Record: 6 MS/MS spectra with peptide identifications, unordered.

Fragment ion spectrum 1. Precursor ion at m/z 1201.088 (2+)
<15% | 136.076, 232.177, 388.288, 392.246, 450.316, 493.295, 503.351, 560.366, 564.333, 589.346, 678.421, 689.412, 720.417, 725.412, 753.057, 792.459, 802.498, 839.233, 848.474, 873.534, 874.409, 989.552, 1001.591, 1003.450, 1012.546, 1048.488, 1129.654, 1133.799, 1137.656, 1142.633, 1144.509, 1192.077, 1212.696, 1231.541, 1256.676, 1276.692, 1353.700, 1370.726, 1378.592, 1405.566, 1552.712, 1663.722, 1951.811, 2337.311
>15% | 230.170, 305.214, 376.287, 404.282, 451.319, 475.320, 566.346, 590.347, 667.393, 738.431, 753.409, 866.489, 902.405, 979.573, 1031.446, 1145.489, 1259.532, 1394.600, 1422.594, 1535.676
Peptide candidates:
1. [+304.2071]-VADYC[+45.9877]ENNYIQATDK[+304.2071] [90%]
What each peak is: y1 = 451.319; y2 = 566.346; y3 = 667.393; y4 = 738.431; y5 = 866.489; y6 = 979.573; y7 = 1142.633; y8 = 1256.676; y9 = 1370.726; b1 = 404.282; b2 = 475.320; b3 = 590.347; b4 = 753.409; b5 = 902.405; b6 = 1031.446; b7 = 1145.489; b8 = 1259.532; b9 = 1422.594; b10 = 1535.676; y4-H2O = 720.417; y5-H2O = 848.474; y9-NH3 = 1353.700; b9-NH3 = 1405.566; a1 = 376.287; a4 = 725.412; a5 = 874.409; a6 = 1003.450; a8 = 1231.541; a9 = 1394.600; parent-H2O(2+) = 1192.077; immonium Y = 136.076; cleaved tag = 305.214

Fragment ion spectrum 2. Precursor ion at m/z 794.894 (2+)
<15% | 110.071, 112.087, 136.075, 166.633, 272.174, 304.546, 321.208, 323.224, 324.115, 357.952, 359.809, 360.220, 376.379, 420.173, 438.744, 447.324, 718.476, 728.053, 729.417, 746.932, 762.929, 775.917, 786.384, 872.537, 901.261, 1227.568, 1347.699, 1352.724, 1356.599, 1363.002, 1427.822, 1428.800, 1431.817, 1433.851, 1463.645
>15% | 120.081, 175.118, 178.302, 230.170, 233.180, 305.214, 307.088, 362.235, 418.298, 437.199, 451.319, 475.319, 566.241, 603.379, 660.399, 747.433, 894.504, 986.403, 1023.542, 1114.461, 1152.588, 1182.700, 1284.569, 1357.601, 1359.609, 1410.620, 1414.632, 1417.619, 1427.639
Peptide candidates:
1. [+304.2071]-GLQGSFEELC[+45.9877]R [90%]
What each peak is: y1 = 175.118; y2 = 324.115; y3 = 437.199; y4 = 566.241; y8 = 986.403; y9 = 1114.461; b1 = 362.235; b2 = 475.319; b3 = 603.379; b4 = 660.399; b5 = 747.433; b6 = 894.504; b7 = 1023.542; b8 = 1152.588; y2-NH3 = 307.088; y3-NH3 = 420.173; b5-H2O = 729.417; a2 = 447.324; parent-NH3(2+) = 786.384; immonium R-NH3 = 112.087; immonium F = 120.081; cleaved tag = 305.214

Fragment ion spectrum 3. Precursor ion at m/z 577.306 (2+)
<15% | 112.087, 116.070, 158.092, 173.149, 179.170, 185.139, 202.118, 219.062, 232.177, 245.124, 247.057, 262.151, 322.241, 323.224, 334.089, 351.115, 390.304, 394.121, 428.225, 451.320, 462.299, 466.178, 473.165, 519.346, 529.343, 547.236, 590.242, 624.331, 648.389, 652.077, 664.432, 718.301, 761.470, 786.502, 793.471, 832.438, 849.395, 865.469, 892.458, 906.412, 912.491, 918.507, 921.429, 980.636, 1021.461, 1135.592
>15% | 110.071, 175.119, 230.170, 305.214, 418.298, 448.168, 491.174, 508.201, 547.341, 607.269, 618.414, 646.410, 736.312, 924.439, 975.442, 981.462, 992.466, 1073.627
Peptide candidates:
1. [+304.2071]-LEVPC[+45.9877]SR [90%]
What each peak is: y1 = 175.119; y2 = 262.151; y4 = 508.201; y5 = 607.269; y6 = 736.312; b1 = 418.298; b2 = 547.341; b3 = 646.410; b5 = 892.458; y1-NH3 = 158.092; y2-NH3 = 245.124; y3-NH3 = 394.121; y4-NH3 = 491.174; y5-NH3 = 590.242; y6-H2O = 718.301; a1 = 390.304; a2 = 519.346; a3 = 618.414; int(PC[+45.9877]-CO) = 219.062; int(PC[+45.9877]) = 247.057; int(PC[+45.9877]S) = 334.089; immonium R-NH3 = 112.087; cleaved tag = 305.214

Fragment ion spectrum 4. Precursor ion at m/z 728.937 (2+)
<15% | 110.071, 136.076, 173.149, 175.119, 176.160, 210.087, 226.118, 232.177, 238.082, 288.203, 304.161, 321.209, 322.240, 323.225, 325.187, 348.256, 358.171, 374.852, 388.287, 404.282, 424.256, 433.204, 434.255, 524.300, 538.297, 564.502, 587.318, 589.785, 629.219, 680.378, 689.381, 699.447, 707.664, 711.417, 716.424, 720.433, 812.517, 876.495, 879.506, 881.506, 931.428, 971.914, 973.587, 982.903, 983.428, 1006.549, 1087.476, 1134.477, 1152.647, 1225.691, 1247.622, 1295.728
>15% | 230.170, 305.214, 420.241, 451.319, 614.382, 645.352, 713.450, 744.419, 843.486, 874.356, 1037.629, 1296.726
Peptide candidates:
1. [+304.2071]-DPQVVYK[+304.2071] [98%]
Explained intensity: 60%
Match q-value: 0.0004
Stretches of unproven order: P2-Q3
What each peak is: y1 = 451.319; y2 = 614.382; y3 = 713.450; y4 = 812.517; y6 = 1037.629; b1 = 420.241; b3 = 645.352; b4 = 744.419; b5 = 843.486; b6 = 1006.549; a4 = 716.424; int(PQ) = 226.118; int(PQV) = 325.187; int(PQVV) = 424.256; int(PQVVY) = 587.318; immonium Y = 136.076; cleaved tag = 305.214

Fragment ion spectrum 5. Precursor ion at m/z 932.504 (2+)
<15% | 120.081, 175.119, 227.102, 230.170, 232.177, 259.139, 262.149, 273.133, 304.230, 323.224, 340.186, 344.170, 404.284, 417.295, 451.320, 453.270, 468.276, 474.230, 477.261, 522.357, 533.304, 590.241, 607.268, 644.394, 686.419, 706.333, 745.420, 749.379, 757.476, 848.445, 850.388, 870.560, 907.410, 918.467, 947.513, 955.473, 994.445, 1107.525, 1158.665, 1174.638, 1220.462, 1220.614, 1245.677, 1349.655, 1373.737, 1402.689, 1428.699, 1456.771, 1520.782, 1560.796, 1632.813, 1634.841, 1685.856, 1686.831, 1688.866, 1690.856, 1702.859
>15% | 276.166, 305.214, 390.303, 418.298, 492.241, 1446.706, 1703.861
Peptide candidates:
1. [+304.2071]-IPELLSGGSVDSETR [99%]
Explained intensity: 74%
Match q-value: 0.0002
Stretches of unproven order: G8-S9, S12-E13
What each peak is: y1 = 175.119; y2 = 276.166; y4 = 492.241; y5 = 607.268; y6 = 706.333; y8 = 850.388; y9 = 907.410; y10 = 994.445; y11 = 1107.525; y12 = 1220.614; y13 = 1349.655; y14 = 1446.706; b1 = 418.298; b3 = 644.394; b4 = 757.476; b5 = 870.560; b9 = 1158.665; y2-NH3 = 259.139; y4-H2O = 474.230; y5-NH3 = 590.241; y14-H2O = 1428.699; a1 = 390.303; int(PE) = 227.102; int(PEL) = 340.186; int(PELL) = 453.270; cleaved tag = 305.214

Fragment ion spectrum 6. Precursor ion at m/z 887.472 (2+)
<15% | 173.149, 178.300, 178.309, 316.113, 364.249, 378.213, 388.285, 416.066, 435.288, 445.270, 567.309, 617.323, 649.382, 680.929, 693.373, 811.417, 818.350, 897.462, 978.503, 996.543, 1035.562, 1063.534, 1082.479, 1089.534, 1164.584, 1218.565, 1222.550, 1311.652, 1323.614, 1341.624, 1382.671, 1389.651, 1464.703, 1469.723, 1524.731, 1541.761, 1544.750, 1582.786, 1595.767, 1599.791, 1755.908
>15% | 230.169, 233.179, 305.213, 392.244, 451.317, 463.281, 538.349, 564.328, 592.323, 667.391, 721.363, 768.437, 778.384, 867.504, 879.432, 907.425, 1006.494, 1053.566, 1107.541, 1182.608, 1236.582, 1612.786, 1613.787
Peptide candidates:
1. [+304.2071]-SAEEGEVTESK[+304.2071] [99%]
Explained intensity: 70%
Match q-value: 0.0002
Stretches of unproven order: none
What each peak is: y1 = 451.317; y2 = 538.349; y3 = 667.391; y4 = 768.437; y5 = 867.504; y6 = 996.543; y7 = 1053.566; y8 = 1182.608; y9 = 1311.652; b1 = 392.244; b2 = 463.281; b3 = 592.323; b4 = 721.363; b5 = 778.384; b6 = 907.425; b7 = 1006.494; b8 = 1107.541; b9 = 1236.582; b10 = 1323.614; y3-H2O = 649.382; y7-H2O = 1035.562; b2-H2O = 445.270; b8-H2O = 1089.534; b9-H2O = 1218.565; a1 = 364.249; a2 = 435.288; a3 = 564.328; a4 = 693.373; a6 = 879.432; a7 = 978.503; int(EEG) = 316.113; cleaved tag = 305.213

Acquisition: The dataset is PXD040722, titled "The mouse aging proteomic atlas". The sample originates from Mus musculus. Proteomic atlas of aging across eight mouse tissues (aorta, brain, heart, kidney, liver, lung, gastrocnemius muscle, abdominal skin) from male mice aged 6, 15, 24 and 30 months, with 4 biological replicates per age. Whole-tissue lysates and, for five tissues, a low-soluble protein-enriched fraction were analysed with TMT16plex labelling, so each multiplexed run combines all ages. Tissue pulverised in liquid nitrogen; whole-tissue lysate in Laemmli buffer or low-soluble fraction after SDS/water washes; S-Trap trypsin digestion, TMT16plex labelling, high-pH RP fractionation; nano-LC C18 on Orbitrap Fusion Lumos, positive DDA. Cleaved with trypsin. MS instrument: Orbitrap Fusion Lumos.